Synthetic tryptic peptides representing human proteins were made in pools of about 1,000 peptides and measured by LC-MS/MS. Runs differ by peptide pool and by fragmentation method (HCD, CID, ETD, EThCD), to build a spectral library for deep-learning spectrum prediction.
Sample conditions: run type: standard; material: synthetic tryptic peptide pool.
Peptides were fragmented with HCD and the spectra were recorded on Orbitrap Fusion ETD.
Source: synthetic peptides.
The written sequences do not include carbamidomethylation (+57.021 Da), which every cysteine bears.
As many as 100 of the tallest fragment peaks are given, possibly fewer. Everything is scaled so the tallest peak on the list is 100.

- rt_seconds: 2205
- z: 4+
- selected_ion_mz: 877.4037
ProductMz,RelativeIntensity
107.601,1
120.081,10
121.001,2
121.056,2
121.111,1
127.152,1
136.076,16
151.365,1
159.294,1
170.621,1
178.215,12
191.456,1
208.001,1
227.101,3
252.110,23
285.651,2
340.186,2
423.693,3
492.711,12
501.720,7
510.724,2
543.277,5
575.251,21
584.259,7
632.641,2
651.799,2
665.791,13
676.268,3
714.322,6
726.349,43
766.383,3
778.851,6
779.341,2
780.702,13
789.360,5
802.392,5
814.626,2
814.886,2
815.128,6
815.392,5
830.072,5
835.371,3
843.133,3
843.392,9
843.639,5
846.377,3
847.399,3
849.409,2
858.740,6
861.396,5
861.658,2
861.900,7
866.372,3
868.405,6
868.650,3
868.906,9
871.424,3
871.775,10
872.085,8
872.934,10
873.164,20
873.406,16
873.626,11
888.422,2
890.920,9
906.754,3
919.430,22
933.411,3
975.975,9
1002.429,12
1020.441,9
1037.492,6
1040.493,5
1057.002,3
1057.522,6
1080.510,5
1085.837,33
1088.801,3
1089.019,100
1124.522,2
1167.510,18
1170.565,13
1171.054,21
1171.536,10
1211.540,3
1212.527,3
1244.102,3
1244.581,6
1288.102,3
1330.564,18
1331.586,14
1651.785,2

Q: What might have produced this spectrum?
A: HNPPDDIGSSFYPELGSYSSRDPSVIETHM[Oxidation]R
Probability correct: 98%

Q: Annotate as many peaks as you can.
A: 120.081: immonium F, 136.076: immonium Y, 227.101: PE internal, 252.110: b2, 340.186: PEL internal, 423.693: b8^2+, 501.720: b10-H2O^2+, 510.724: b10^2+, 543.277: y9^2+, 575.251: b11-H2O^2+, 584.259: b11^2+, 665.791: b12^2+, 676.268: b6, 714.322: b13^2+, 726.349: y19^3+, 780.702: y20^3+, 789.360: b7, 802.392: y6, 814.626: y29^4+, 814.886: y29^4+ isotope, 815.128: y29^4+ 2nd isotope, 815.392: y29^4+ 3rd isotope, 835.371: b15^2+, 843.133: y30^4+, 843.392: y30^4+ isotope, 843.639: y30^4+ 2nd isotope, 846.377: b8, 847.399: y14^2+, 858.740: y22^3+, 861.396: precursor-CH4SO^4+, 861.658: precursor-CH4SO^4+ isotope, 861.900: precursor-CH4SO^4+ 2nd isotope, 890.920: y15^2+, 906.754: y24^3+, 919.430: y16^2+, 933.411: b9, 975.975: y17^2+, 1002.429: b10-H2O, 1020.441: b10, 1040.493: y18^2+, 1080.510: y19-NH3^2+, 1085.837: y29^3+, 1089.019: y19^2+, 1167.510: b11, 1170.565: y20^2+, 1171.054: y20^2+ isotope, 1171.536: y20^2+ 2nd isotope, 1211.540: b22^2+, 1244.102: y21^2+, 1330.564: b12, 1331.586: b12 isotope